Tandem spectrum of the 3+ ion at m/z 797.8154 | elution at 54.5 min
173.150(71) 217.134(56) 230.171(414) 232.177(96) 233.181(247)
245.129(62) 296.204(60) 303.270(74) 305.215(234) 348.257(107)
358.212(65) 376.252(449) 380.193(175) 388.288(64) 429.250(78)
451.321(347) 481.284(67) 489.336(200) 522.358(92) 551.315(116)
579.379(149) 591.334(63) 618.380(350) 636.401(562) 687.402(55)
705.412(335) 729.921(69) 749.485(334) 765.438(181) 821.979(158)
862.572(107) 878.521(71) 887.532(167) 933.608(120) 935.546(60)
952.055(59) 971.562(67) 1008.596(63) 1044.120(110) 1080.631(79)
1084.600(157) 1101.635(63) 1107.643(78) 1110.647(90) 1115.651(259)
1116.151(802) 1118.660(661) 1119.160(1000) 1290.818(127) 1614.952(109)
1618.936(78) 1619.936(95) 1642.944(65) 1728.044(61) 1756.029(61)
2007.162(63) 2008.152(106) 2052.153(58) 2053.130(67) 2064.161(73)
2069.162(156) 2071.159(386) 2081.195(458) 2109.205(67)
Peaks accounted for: 217.134: int PF-CO; 245.129: int PF; 305.215: cleaved tag; 348.257: a_1; 358.212: int PFL; 376.252: b_1; 429.250: int PFLA; 451.321: y_1; 489.336: b_2; 522.358: y_2; 551.315: b_7(2+); 579.379: y_3; 591.334: b_8-NH3(2+); 618.380: b_3; 636.401: y_4; 687.402: b_4-H2O; 705.412: b_4; 729.921: b_10(2+); 749.485: y_5; 765.438: b_11(2+); 821.979: b_12(2+); 862.572: y_6; 878.521: b_13(2+); 887.532: y_14(2+); 933.608: y_7; 935.546: b_15(2+); 952.055: y_15(2+); 1008.596: y_16(2+); 1084.600: b_7-NH3; 1290.818: y_10; 1614.952: a_12; 1642.944: b_12; 1728.044: a_13; 1756.029: b_13
Candidate: (tmtpro)-ALESPE(me)RPFLAILGGAK(tmtpro)
Reliability: likely, 80%
Also possible: (tmtpro)-ALESPER(me)PFLAILGGAK(tmtpro) - unlikely, 10%
Measured neutral mass: 2390.424 Da

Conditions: Organism of origin: Homo sapiens. The sample: material: cells; health: childhood B cell precursor acute lymphoblastic leukemia; extract: soluble protein after heat treatment; fraction: 56. Proteins were proteolysed with trypsin. The spectra come from Q Exactive HF, and fragmentation was by HCD.